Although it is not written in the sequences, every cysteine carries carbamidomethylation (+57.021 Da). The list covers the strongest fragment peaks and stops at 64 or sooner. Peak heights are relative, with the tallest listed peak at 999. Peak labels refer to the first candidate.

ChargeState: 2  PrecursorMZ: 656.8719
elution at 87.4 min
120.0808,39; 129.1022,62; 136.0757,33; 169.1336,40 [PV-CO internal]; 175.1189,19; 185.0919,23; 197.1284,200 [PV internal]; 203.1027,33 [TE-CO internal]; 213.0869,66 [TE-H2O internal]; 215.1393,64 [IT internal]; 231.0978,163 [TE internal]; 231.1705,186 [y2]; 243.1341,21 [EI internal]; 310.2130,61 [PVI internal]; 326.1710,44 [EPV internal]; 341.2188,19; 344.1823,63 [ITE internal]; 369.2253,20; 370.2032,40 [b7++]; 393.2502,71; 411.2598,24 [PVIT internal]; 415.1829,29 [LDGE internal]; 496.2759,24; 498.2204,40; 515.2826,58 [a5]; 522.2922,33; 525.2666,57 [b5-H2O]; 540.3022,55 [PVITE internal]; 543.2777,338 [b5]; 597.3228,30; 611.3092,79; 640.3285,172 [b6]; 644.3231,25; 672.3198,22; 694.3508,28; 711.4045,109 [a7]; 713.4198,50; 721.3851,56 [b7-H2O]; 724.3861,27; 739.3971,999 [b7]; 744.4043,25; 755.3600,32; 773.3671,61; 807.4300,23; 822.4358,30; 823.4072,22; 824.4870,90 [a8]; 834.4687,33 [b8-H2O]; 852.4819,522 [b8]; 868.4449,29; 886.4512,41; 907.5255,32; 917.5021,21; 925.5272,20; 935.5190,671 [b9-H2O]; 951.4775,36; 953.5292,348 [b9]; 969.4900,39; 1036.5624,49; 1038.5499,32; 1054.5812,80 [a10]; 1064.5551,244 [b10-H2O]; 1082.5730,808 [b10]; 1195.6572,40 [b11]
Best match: KLDGEPVITEIV, probability 0.99
Error: +0.5 ppm
Share of listed intensity explained: 83%
Backbone bonds with an ion: 7 of 11
From protein: Dynein axonemal light chain 1 (g.6666, A0A1B6FSZ3)
Measured neutral mass: 1311.729 Da
Order taken from the database: K1-E5

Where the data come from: The sample: organism: Cuerna striata; material: spermatostyles (pooled from several males); extract: SDS-PAGE gel slice, in-gel tryptic digest; fraction: gel slice 4. The peptides result from digestion with trypsin. Mass spectrometer used: Orbitrap Fusion Lumos.